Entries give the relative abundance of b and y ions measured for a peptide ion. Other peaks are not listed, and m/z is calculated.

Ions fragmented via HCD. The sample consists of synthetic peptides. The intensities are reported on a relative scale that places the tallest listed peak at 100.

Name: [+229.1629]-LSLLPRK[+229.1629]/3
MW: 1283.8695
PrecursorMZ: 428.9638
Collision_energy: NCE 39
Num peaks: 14
315.218 14 y3(2+)
343.254 19 b1
371.760 4 y4(2+)
376.276 45 y1
428.303 8 y5(2+)
430.286 74 b2
455.308 10 b6(2+)
471.819 26 y6(2+)
543.370 100 b3
629.430 7 y3
656.454 30 b4
742.514 2 y4
855.598 2 y5
942.630 4 y6

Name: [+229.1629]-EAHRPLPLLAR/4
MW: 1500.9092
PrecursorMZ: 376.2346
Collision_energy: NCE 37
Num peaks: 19
175.119 69 y1
241.808 8 b4(3+)
246.156 44 y2
274.159 13 b5(3+)
284.158 4 b3(2+)
285.192 1 y5(2+)
311.854 5 b6(3+)
344.205 2 b7(3+)
359.240 67 y3
362.209 43 b4(2+)
410.735 30 b5(2+)
430.250 15 b2
467.277 100 b6(2+)
472.324 25 y4
515.803 9 b7(2+)
567.309 9 b3
569.377 8 y5
572.345 3 b8(2+)
723.410 2 b4

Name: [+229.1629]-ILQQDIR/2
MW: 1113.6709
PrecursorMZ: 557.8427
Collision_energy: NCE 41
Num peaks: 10
175.119 35 y1
288.203 100 y2
343.254 25 b1
403.230 1 y3
456.338 20 b2
584.397 15 b3
659.347 2 y5
712.456 5 b4
772.431 7 y6
827.482 25 b5

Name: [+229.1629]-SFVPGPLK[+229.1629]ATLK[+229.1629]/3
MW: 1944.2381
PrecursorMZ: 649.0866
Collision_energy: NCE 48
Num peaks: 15
317.202 94 b1
376.276 31 y1
464.271 100 b2
489.360 13 y2
509.855 3 y5(2+)
563.339 38 b3
590.407 14 y3
614.923 5 y7(2+)
642.908 1 b8(2+)
643.434 8 y8(2+)
661.445 18 y4
678.426 1 b9(2+)
691.960 7 y9(2+)
717.413 8 b5
1382.914 1 y9

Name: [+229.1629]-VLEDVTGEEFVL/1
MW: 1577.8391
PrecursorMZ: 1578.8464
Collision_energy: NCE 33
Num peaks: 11
329.239 32 b1
442.323 21 b2
571.365 24 b3
686.392 100 b4
785.461 43 b5
886.508 32 b6
943.530 15 b7
1072.572 33 b8
1201.615 43 b9
1348.683 35 b10
1447.752 18 b11

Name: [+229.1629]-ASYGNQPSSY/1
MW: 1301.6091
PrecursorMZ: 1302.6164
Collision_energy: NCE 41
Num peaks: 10
182.081 9 y1
269.113 8 y2
301.207 91 b1
356.145 1 y3
388.239 100 b2
453.198 5 y4
551.303 43 b3
608.324 60 b4
722.367 68 b5
850.426 12 b6

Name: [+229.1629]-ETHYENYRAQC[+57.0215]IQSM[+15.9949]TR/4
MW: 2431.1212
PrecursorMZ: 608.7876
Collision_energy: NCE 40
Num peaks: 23
175.119 64 y1
212.105 9 y3(2+)
276.167 21 y2
299.163 48 b3(2+)
359.213 59 b1
380.695 10 b4(2+)
441.549 5 b8(3+)
445.216 9 b5(2+)
460.260 100 b2
502.238 23 b6(2+)
507.914 13 b10(3+)
510.234 17 y4
561.258 18 b11(3+)
597.319 93 b3
638.293 20 y5
661.820 7 b8(2+)
697.339 9 b9(2+)
753.344 9 b16(3+)
760.383 7 b4
761.368 26 b10(2+)
836.880 7 y13(2+)
841.383 20 b11(2+)
911.407 7 y7

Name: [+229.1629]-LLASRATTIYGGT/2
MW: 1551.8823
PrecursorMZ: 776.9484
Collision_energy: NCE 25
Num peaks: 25
120.066 3 y1
177.087 5 y2
234.108 3 y3
343.254 40 b1
397.172 32 y4
421.276 4 b6(2+)
456.338 22 b2
471.800 6 b7(2+)
510.256 5 y5
522.324 12 b8(2+)
527.375 9 b3
578.866 53 b9(2+)
614.407 3 b4
660.398 100 b10(2+)
688.909 61 b11(2+)
712.351 3 y7
717.419 82 b12(2+)
841.546 4 b6
942.593 3 b7
1026.521 8 y10
1043.641 4 b8
1097.559 15 y11
1156.725 20 b9
1210.643 26 y12
1319.788 4 b10